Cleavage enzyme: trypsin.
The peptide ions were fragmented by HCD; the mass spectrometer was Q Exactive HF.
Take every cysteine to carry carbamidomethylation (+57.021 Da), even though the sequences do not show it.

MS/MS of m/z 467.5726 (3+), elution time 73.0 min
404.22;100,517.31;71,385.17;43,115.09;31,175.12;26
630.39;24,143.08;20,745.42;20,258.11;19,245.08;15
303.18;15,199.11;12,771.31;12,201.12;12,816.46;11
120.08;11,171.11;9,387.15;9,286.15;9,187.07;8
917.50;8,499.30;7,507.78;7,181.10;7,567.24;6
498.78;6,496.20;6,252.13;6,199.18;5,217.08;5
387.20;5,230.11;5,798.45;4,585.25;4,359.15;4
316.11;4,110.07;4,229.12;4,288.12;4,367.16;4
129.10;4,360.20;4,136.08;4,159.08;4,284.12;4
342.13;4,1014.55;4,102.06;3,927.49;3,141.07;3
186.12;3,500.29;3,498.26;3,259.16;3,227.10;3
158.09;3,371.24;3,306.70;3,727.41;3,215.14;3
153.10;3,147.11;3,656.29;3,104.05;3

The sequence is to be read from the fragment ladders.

For precursor m/z 467.5726 and charge 3+: neutral mass 1399.696 Da.

Reading from the C-terminal end, the y series starts at water plus a proton (19.018):
y1 175.12: +156.10 = R
y2 303.18: +128.06 = Q
y3 404.22: +101.04 = T
y4 517.31: +113.09 = L/I
y5 630.39: +113.08 = L/I
y6 745.42: +115.03 = D
y7 816.46: +71.04 = A
y8 917.50: +101.04 = T
y9 1014.55: +97.05 = P
End of the y ladder to MH+: 386.15 = an open gap

From the N-terminus, the b series, with one proton (1.007) as its origin:
b2 143.08: +142.07 = perhaps A + A
b3 258.11: +115.03 = D
b4 387.15: +129.04 = E
b6 585.25: +198.10 = possibly P + T
b7 656.29: +71.04 = A
b8 771.31: +115.02 = D

What the steps support is (142.07 Da)DEPTADLLTQR; they leave the rest open. L is written for L/I.

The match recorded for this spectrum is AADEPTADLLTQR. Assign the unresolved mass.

142.07: AA, 142.074 by calculation
Peptide mass: 1399.694 Da (calculated).

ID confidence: 99%
Assignments: {"102.06": "E immonium", "115.09": "a2+", "143.08": "b2+", "158.09": "y1-NH3+", "159.08": "internal-AD-CO", "171.11": "internal-PT-CO", "175.12": "y1+", "181.10": "internal-PT-H2O", "187.07": "internal-AD", "199.11": "internal-PT", "201.12": "internal-DL-CO", "215.14": "internal-LT", "217.08": "internal-DE-CO", "227.10": "internal-EP", "229.12": "internal-DL", "230.11": "a3+", "245.08": "internal-DE", "258.11": "b3+", "259.16": "y4++", "286.15": "y2-NH3+", "288.12": "internal-TAD", "303.18": "y2+", "306.70": "y5-H2O++", "316.11": "internal-ADE", "342.13": "internal-DEP", "359.15": "a4+", "385.17": "internal-PTAD", "387.15": "b4+", "387.20": "y3-NH3+", "404.22": "y3+", "498.26": "internal-PTADL", "498.78": "y9-H2O++", "499.30": "y4-H2O+", "507.78": "y9++", "517.31": "y4+", "567.24": "b6-H2O+", "585.25": "b6+", "630.39": "y5+", "656.29": "b7+", "727.41": "y6-H2O+", "745.42": "y6+", "771.31": "b8+", "798.45": "y7-H2O+", "816.46": "y7+", "917.50": "y8+", "1014.55": "y9+"}